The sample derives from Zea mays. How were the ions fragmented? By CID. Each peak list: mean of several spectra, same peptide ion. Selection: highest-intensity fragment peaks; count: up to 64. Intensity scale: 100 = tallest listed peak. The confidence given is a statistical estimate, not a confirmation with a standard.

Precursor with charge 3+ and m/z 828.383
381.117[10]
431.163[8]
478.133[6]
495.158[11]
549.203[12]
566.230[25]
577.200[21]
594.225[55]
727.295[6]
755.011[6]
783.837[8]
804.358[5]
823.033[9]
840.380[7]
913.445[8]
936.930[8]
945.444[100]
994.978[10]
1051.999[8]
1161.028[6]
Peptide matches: {"YGC[+57.0215]NVPLLLM[+15.9949]NSFNTHDDTQK": "90%"}
Modifications: carbamidomethylation on C3 and oxidation on M10 | Elemental formula: C106H163N29O36S2 | Theoretical neutral mass: 2482.1257 Da | Explained intensity: 92% | Order taken from the database: Y1-G2, P6-L7, M10-K21
Peak identities: b3 = 381.117 | int. GC[+57.0215]NV = 431.163 | b4-NH3 = 478.133 | b4 = 495.158 | a5 = 566.230 | b5-NH3 = 577.200 | b5 = 594.225 | y12^2+ = 727.295 | y19^3+ = 755.011 | y13^2+ = 783.837 | b7 = 804.358 | y14^2+ = 840.380 | y16-CH4SO^2+ = 913.445 | y16-NH3^2+ = 936.930 | y16^2+ = 945.444 | y17^2+ = 994.978 | y18^2+ = 1051.999